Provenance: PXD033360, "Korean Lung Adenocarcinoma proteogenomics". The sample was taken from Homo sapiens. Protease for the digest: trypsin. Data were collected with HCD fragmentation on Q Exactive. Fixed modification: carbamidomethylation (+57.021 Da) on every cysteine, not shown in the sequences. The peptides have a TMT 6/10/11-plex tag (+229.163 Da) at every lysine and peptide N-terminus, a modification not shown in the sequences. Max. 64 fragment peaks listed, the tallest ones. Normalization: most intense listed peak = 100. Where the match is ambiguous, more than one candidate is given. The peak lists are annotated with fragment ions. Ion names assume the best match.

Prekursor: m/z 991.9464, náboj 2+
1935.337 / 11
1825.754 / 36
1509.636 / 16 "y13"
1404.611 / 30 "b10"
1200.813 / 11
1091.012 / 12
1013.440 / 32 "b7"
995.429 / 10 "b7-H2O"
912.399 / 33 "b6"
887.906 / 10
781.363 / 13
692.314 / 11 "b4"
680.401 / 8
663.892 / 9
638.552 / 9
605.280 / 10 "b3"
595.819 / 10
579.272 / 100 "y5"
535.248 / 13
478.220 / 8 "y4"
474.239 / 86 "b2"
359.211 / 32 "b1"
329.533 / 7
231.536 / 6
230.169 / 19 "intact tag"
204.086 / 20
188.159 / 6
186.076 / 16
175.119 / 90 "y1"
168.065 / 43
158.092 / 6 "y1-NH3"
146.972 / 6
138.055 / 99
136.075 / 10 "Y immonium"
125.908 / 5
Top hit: EDMSGYTIYDTSTDR 99%
Modified residues: only the fixed ones | From protein: Interferon-stimulated gene 20 kDa protein (ISG20, Q96AZ6) | Location: 100-114 | Organism: Homo sapiens | Order not shown by the fragments: G5-Y6, I8-D10, S12-D14